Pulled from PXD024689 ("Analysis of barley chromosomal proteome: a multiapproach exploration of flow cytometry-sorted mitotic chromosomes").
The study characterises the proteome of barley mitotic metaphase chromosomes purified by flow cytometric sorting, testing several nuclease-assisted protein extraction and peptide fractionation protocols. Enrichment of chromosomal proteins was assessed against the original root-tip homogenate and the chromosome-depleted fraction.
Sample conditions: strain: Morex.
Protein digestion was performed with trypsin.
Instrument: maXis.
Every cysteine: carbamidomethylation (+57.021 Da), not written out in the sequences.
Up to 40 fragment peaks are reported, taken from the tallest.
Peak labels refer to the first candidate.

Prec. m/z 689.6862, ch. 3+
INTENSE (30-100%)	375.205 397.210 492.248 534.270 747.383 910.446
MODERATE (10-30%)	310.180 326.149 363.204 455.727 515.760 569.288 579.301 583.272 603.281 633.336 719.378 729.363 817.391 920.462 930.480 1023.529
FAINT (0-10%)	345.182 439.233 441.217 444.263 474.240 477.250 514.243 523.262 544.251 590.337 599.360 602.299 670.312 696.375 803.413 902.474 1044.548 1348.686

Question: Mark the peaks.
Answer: 310.180 -> y2; 397.210 -> y3; 534.270 -> y4; 633.336 -> y5; 747.383 -> y6; 910.446 -> y7; 455.727 -> y7++; 1023.529 -> y8; 569.288 -> y9++; 1348.686 -> y11; 803.413 -> y13++; 920.462 -> y15++; 375.205 -> b3; 590.337 -> b5; 719.378 -> b6; 930.480 -> b8; 579.301 -> b10++; 729.363 -> y6-H2O; 514.243 -> b9-NH3++; 902.474 -> a8; 326.149 -> int(PNN); 345.182 -> int(SKE); 363.204 -> int(FSK); 439.233 -> int(PNNL); 492.248 -> int(FSKE); 602.299 -> int(PNNLY)

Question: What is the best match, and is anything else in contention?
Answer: VQFSKEPNNLYNVHSYK
P(correct): 0.99

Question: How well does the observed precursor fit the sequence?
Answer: The calculated m/z equals 689.6813; accordingly, the error equals +7.1 ppm.

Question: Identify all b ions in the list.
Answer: b3, b5, b6, b8 and b10.

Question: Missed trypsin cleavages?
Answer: 1; cleavage was missed after K5.

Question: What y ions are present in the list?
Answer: y2, y3, y4, y5, y6, y7, y8, y9, y11, y13 and y15.